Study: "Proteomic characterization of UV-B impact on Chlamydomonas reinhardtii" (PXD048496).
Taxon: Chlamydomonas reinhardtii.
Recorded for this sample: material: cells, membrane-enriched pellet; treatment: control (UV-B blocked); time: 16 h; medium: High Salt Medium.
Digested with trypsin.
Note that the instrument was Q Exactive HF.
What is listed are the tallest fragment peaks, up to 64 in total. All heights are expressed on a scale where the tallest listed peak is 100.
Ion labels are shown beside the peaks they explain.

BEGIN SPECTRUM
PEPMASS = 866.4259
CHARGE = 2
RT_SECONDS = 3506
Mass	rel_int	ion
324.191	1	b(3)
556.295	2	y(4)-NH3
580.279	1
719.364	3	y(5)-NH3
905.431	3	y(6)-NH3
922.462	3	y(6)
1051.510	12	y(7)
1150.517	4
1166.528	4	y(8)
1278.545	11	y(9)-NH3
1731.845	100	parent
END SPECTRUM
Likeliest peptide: (pyro)-QVLIEDEWYNRQR 0.90
Modified residues: cyclisation to pyroglutamate on the N-terminus
Chemical formula: C77H114N22O24
Precursor mass error: -0.2 ppm
Share of listed intensity explained: 96%
Bonds covered: 4 of 12
Order not fixed by the main ion series: Q1-L3, I4-E5, W8-R13